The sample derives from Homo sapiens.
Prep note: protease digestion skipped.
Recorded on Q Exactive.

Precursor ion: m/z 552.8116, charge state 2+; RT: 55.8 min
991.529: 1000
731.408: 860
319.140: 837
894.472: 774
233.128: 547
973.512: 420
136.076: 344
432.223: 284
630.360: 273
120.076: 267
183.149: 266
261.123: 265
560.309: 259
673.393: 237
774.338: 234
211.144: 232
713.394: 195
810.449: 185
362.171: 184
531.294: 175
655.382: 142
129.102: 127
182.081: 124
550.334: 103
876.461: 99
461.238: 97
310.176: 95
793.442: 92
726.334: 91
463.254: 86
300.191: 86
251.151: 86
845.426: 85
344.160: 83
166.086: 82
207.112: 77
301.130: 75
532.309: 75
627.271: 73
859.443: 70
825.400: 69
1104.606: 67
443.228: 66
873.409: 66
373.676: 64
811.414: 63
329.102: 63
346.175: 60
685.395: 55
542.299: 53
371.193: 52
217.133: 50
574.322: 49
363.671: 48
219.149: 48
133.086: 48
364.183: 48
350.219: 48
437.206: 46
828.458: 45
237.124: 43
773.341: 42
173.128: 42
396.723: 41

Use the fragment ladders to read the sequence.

The precursor sits at m/z 552.8116 with charge 2+, so the neutral mass is 1103.609 Da.

y series | from C-terminus | start H2O + H+ (19.018):
y1 182.081: +163.063 = Y
y2 319.140: +137.059 = H
y3 432.223: +113.083 = L/I
y4 531.294: +99.071 = V
y5 630.360: +99.066 = V
y6 731.408: +101.048 = T
y7 894.472: +163.064 = Y
y8 991.529: +97.057 = P
From the end of the y ladder to the whole peptide (MH+): 113.09 = L/I

b ladder as read from the N-terminus, with a proton (1.007) as the base:
b2 211.144: +210.137 = a gap that may be L/I + P (this step gives no order)
b? 574.322: +363.178 = an unresolved gap
b? 673.393: +99.071 = V
Last b ion to MH+ minus water: 413.21 = an unresolved gap

LPYTVVIHY matches; calculated mass 1103.602 Da. The mass differences alone cannot distinguish L from I.

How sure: 99%
Ions assigned: y1 at 182.081, y2 at 319.140, y3 at 432.223, y4 at 531.294, y5 at 630.360, y6 at 731.408, y7 at 894.472, y8 at 991.529, b2 at 211.144, b5 at 574.322, b6 at 673.393, y2-H2O at 301.130, y6-H2O at 713.394, y7-H2O at 876.461, y8-H2O at 973.512, b6-H2O at 655.382, a2 at 183.149, p at 1104.606, internal PY-CO at 233.128, internal IH at 251.151, internal PY at 261.123, internal TVV at 300.191, internal PYT-H2O at 344.160, internal YTV-H2O at 346.175, internal VIH at 350.219, internal PYT at 362.171, internal YTV at 364.183, internal PYTV at 461.238, internal YTVV at 463.254, internal PYTVV at 560.309, imm. Y at 136.076